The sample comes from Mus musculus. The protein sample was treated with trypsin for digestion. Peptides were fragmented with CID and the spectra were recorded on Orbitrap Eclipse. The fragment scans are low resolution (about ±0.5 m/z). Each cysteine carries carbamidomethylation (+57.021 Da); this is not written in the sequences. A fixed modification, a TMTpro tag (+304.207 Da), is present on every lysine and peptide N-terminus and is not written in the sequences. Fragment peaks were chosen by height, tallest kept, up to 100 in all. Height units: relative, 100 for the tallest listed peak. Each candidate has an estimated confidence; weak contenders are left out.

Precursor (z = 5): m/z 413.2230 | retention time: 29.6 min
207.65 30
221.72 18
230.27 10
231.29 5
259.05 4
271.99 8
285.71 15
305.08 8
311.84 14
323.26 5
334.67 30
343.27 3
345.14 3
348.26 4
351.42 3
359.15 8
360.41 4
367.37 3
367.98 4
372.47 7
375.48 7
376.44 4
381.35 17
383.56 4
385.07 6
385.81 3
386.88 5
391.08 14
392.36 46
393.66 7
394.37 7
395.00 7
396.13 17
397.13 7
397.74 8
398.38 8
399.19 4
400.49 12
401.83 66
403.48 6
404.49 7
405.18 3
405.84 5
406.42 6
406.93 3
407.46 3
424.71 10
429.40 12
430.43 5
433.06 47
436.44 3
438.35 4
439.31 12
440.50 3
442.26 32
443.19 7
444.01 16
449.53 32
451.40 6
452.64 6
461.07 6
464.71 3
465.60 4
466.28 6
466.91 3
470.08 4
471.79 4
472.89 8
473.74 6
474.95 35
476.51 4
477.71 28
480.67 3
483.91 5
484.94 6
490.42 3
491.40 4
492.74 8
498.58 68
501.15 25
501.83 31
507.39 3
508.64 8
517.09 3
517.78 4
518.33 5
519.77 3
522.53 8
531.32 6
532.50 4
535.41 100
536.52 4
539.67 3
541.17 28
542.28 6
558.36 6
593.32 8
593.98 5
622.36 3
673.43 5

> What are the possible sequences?
HQFCALHNQPPRPR (98%)

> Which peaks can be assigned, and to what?
498.58 = y12(3+), 433.06 = y7(2+), 474.95 = b5(2+), 449.53 = y11(3+), 442.26 = b1, 334.67 = y8(3+), 541.17 = y13(3+), 501.15 = y8(2+), 221.72 = b1(2+), 396.13 = y10(3+), 285.71 = b2(2+), 311.84 = y5(2+), 400.49 = b7(3+), 439.31 = b4(2+), 593.32 = y10(2+), 443.19 = b1 13C, 622.36 = y5